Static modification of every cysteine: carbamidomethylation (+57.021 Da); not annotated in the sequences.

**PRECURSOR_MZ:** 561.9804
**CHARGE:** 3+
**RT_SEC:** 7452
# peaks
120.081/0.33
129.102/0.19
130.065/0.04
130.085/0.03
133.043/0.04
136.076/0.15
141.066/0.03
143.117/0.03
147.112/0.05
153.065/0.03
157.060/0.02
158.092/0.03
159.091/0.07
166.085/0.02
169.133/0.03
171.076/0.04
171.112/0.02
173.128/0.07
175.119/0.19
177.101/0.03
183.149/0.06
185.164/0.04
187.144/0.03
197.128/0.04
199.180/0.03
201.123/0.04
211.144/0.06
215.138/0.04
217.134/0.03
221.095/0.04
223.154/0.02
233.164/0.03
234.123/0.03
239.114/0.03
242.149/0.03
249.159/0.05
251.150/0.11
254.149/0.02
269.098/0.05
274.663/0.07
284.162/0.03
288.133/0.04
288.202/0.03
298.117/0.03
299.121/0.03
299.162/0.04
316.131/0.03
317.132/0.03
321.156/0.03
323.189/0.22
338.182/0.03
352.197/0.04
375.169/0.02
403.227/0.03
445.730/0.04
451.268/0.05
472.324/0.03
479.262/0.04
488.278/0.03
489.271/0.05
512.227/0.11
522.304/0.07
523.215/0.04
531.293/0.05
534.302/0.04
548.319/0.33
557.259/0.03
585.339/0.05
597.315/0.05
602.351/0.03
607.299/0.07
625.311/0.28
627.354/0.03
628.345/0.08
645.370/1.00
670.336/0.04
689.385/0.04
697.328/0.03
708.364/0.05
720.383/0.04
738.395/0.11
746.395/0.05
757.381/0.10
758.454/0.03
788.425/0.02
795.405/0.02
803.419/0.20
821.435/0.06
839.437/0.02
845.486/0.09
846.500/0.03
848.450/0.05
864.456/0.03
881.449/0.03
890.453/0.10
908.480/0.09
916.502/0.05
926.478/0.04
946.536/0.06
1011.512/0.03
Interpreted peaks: 175.119: y1+; 338.182: y2+; 451.268: y3+; 548.319: y4+; 274.663: y4++; 645.370: y5+; 323.189: y5++; 758.454: y6+; 845.486: y7+; 946.536: y8+; 251.150: b2+; 352.197: b3+; 512.227: b4+; 625.311: b5+; 738.395: b6+; 839.437: b7+; 926.478: b8+; 158.092: y1-NH3+; 321.156: y2-NH3+; 531.293: y4-NH3+; 628.345: y5-NH3+; 607.299: b5-H2O+; 720.383: b6-H2O+; 821.435: b7-H2O+; 223.154: a2+; 597.315: a5+; 173.128: SL-CO internal; 183.149: LP-CO internal; 187.144: LT-CO internal; 197.128: LT-H2O internal; 201.123: SL internal; 211.144: LP internal; 215.138: LT internal; 239.114: HT internal; 375.169: TCL internal; 133.043: imm(C(cam)); 136.076: imm(Y)
What it could be:
1. LHTCLLTSLPPLYR | very strong
Mods: only the fixed ones
Formula: C77H126N20O20S
Theoretical neutral mass: 1682.9178 Da
Precursor mass error: +0.9 ppm
Share of listed intensity explained: 56%
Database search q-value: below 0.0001
Organism: Mus musculus
Measured neutral mass: 1682.919 Da
Residues whose order the peaks leave open: L1-H2

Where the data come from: Species of origin: Mus musculus. Sample conditions: genotype: wild type. Proteolysis was carried out with trypsin. Mass spectrometer Q Exactive Plus, fragmentation HCD.